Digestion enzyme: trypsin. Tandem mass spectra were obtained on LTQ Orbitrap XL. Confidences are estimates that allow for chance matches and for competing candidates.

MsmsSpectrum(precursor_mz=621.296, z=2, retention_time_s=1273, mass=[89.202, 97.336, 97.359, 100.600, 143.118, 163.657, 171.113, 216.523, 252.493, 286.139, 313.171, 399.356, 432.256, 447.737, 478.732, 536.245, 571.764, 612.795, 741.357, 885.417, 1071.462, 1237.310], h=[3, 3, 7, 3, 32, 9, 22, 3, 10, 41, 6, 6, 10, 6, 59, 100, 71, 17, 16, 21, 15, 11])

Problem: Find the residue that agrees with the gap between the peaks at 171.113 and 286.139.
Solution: The observed gap, 115.026, agrees with the residue mass of aspartate (D), 115.027.

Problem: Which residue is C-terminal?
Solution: K = lysine.

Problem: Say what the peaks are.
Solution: 143.12 a2, 171.11 b2, 286.14 b3, 432.26 y3, 478.73 y9 2+, 536.25 y10 2+, 571.76 y11 2+, 741.36 y6, 885.42 y8

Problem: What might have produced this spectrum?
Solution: VADAGSGHDREK (confidence 0.99)

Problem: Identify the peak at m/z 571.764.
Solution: The ion y11 2+ gives the peak at m/z 571.764; it corresponds to the last 11 residues (ADAGSGHDREK), charge 2+.

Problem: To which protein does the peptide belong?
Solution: SAM-dependent methyltransferase (PP_5469, A0A140FW18), residues 127 to 138.

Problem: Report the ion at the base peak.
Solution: m/z 536.245 corresponds to y10 2+, i.e. the last 10 residues (DAGSGHDREK), charge 2+.

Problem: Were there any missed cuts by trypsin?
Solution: 1, C-terminal to R10.